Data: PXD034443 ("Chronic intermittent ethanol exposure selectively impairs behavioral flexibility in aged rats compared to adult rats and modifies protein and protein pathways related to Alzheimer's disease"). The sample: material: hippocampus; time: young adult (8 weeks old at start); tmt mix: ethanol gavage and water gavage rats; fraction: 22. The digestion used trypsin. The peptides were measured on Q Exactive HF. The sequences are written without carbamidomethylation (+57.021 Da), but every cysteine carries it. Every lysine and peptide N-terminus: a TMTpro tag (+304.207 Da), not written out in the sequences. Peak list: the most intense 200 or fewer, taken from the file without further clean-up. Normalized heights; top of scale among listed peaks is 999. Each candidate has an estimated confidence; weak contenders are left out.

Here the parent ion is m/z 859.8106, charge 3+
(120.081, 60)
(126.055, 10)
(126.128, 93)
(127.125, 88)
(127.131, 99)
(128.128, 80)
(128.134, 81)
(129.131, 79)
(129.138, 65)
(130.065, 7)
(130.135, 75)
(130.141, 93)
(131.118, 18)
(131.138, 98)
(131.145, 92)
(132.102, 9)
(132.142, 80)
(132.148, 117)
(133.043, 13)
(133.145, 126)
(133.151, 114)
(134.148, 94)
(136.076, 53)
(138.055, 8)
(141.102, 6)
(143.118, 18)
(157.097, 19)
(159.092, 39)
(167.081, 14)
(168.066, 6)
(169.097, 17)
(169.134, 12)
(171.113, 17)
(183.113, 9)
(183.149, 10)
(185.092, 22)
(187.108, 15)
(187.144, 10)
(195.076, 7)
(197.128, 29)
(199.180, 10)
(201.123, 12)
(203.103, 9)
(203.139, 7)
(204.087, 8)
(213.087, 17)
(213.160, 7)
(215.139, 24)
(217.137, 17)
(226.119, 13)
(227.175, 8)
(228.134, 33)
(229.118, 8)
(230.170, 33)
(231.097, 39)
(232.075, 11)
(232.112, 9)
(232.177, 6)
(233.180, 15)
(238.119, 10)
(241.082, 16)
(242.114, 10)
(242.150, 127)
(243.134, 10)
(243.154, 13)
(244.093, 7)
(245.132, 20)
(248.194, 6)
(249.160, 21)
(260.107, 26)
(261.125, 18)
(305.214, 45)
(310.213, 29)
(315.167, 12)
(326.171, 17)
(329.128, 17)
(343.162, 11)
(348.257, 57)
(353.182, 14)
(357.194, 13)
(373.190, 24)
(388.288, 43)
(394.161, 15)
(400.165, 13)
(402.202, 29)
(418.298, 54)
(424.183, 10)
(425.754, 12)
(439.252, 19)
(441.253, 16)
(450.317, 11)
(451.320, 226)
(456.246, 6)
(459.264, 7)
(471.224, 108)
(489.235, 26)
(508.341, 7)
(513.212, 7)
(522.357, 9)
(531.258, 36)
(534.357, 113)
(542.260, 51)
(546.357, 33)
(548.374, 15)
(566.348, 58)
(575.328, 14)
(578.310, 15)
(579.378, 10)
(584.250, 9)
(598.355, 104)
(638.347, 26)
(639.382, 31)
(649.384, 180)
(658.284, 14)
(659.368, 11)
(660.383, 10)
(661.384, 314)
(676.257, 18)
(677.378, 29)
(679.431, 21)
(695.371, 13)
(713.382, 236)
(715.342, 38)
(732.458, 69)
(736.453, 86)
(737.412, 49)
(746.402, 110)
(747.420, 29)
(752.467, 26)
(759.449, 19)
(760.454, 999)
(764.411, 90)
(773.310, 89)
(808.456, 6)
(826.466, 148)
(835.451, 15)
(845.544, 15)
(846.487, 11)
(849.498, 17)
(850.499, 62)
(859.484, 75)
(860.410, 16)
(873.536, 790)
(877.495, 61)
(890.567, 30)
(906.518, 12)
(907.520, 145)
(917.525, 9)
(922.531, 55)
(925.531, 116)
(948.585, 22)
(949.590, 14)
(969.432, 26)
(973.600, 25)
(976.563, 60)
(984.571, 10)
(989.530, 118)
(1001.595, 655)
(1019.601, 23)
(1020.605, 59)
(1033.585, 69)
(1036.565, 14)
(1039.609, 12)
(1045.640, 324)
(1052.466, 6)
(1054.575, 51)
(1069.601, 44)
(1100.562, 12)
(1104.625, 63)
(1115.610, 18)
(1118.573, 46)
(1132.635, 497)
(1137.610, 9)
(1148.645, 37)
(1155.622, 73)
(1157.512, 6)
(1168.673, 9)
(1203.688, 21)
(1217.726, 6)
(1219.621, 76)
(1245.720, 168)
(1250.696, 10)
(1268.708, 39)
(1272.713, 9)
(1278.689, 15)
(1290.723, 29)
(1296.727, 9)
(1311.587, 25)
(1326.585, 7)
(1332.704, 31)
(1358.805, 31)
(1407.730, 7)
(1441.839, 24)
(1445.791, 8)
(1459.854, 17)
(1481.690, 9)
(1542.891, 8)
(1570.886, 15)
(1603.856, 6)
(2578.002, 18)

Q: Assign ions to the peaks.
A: 451.320 (y1+), 598.355 (y2+), 713.382 (y3+), 357.194 (y3++), 826.466 (y4+), 989.530 (y5+), 1118.573 (y6+), 1219.621 (y7+), 1332.704 (y8+), 1445.791 (y9+), 418.298 (b1+), 546.357 (b2+), 661.384 (b3+), 760.454 (b4+), 873.536 (b5+), 1001.595 (b6+), 1132.635 (b7+), 1245.720 (b8+), 1358.805 (b9+), 1459.854 (b10+), 534.357 (y2-CH4SO+), 649.384 (y3-CH4SO+), 695.371 (y3-H2O+), 808.456 (y4-H2O+), 925.531 (y5-CH4SO+), 1054.575 (y6-CH4SO+), 1100.562 (y6-H2O+), 1155.622 (y7-CH4SO+), 1268.708 (y8-CH4SO+), 984.571 (b6-NH3+), 1115.610 (b7-NH3+), 1441.839 (b10-H2O+), 1570.886 (b11-H2O+), 732.458 (a4+), 845.544 (a5+), 973.600 (a6+), 1217.726 (a8+), 187.144 (LT-CO internal), 197.128 (LT-H2O internal), 199.180 (LL-CO internal), 201.123 (LD-CO internal), 203.103 (TE-CO internal), 213.087 (TE-H2O internal), 213.160 (VL internal), 215.139 (LT internal), 217.137 (ML-CO internal), 227.175 (LL internal), 229.118 (LD internal), 231.097 (TE internal), 232.112 (QM-CO internal), 242.150 (LQ internal), 244.093 (QD internal), 245.132 (ML internal), 260.107 (QM internal), 343.162 (QDV internal), 373.190 (LQM internal), 394.161 (TEY internal), 456.246 (QDVL internal), 459.264 (MLLT internal), 136.076 (immonium Y), 305.214 (whole tag), 126.128 (tag reporter), 127.125 (tag reporter), 127.131 (tag reporter), 128.128 (tag reporter), 128.134 (tag reporter), 129.131 (tag reporter), 129.138 (tag reporter), 130.135 (tag reporter), 130.141 (tag reporter), 131.138 (tag reporter), 131.145 (tag reporter), 132.142 (tag reporter), 132.148 (tag reporter), 133.145 (tag reporter), 133.151 (tag reporter), 134.148 (tag reporter), 243.154 (LQ internal isotope)

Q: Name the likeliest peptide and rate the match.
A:
- IQDVLQMLLTEYLDM[+15.9949]K | very strong, 99%

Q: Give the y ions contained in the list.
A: y1, y2, y3, y4, y5, y6, y7, y8 and y9.

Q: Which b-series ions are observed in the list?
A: b1, b2, b3, b4, b5, b6, b7, b8, b9 and b10.

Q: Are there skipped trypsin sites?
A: Missed sites: 0.

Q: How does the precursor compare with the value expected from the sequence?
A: Theoretical m/z = 859.8103, thus error = +0.3 ppm.